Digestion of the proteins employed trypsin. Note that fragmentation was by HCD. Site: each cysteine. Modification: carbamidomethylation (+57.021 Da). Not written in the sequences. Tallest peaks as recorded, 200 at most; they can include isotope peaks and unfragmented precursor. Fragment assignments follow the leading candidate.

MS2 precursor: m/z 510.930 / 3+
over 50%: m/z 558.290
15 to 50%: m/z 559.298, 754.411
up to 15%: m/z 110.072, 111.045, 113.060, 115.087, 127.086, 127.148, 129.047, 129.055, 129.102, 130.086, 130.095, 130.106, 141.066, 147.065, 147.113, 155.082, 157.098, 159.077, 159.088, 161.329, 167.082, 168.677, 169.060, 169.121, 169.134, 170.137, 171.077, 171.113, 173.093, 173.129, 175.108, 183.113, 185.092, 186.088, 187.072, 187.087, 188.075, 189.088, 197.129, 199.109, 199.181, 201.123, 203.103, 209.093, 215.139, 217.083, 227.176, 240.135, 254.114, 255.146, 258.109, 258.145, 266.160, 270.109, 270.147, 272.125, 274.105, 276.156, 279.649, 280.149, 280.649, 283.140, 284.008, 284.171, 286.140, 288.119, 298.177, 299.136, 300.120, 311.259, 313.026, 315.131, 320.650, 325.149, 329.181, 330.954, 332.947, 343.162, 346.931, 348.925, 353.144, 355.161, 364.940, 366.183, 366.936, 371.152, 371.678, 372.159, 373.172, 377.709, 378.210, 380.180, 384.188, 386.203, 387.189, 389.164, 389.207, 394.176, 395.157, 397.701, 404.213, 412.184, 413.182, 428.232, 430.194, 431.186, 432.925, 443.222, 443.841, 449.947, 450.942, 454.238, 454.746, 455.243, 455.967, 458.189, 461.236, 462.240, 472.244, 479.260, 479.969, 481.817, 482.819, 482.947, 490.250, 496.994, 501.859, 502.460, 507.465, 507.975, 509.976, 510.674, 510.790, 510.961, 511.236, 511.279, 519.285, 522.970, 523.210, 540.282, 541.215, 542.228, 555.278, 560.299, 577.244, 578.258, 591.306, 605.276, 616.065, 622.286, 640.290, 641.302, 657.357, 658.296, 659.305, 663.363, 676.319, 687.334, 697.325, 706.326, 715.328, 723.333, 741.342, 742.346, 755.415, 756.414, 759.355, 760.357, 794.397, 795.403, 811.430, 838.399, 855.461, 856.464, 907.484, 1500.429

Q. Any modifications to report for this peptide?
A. None to report.

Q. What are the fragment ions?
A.
| m/z | ion |
|---|---|
| 147.113 | y1 +K |
| 276.156 | y2 +E |
| 404.213 | y3 +Q |
| 461.236 | y4 +G |
| 558.290 | y5 +P |
| 279.649 | y5 2+ |
| 657.357 | y6 +V |
| 329.181 | y6 2+ |
| 754.411 | y7 +P |
| 377.709 | y7 2+ |
| 855.461 | y8 +T |
| 428.232 | y8 2+ |
| 187.072 | b2 +AD |
| 288.119 | b3 +T |
| 389.164 | b4 +T |
| 577.244 | b6 +ST |
| 676.319 | b7 +V |
| 129.102 | y1-H2O |
| 130.086 | y1-NH3 |
| 258.145 | y2-H2O |
| 386.203 | y3-H2O |
| 387.189 | y3-NH3 |
| 443.222 | y4-H2O |
| 540.282 | y5-H2O |
| 519.285 | y10-H2O 2+ |
| 169.060 | b2-H2O |
| 270.109 | b3-H2O |
| 458.189 | b5-H2O |
| 759.355 | b8-H2O |
| 159.077 | a2 |
| 127.086 | internal PG-CO |
| 155.082 | internal PG |
| 169.134 | internal PV-CO |
| 171.077 | internal TS-H2O |
| 171.113 | internal TP-CO |
| 173.129 | internal TV-CO |
| 175.108 | internal TT-CO |
| 183.113 | internal TV-H2O |
| 185.092 | internal TT-H2O |
| 186.088 | internal GQ |
| 189.088 | internal TS |
| 197.129 | internal PV |
| 199.109 | internal TP |
| 201.123 | internal TV |
| 203.103 | internal TT |
| 217.083 | internal DT |
| 258.109 | internal QE |
| 283.140 | internal PGQ |
| 298.177 | internal VTP |
| 315.131 | internal GQE |
| 389.207 | internal TSTV |
| 412.184 | internal PGQE |
| 479.260 | internal PVPGQ |
| 130.106 | y1-H2O iso1 |
| 170.137 | internal PV-CO iso1 |
| 188.075 | b2 iso1 |
| 280.149 | y5 2+ iso1 |
| 280.649 | y5 2+ iso2 |
| 378.210 | y7 2+ iso1 |
| 462.240 | y4 iso1 |
| 559.298 | y5 iso1 |
| 560.299 | y5 iso2 |
| 755.415 | y7 iso1 |
| 756.414 | y7 iso2 |
| 760.357 | b8-H2O iso1 |
| 856.464 | y8 iso1 |

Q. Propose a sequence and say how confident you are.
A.
1. ADTTSTVTPVPGQEK (confident, 99%)

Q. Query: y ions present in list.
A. y1, y2, y3, y4, y5, y6, y7 and y8.

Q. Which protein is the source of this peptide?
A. Histone-lysine N-methyltransferase EHMT1 (EHMT1, Q9H9B1), residues 645 to 659.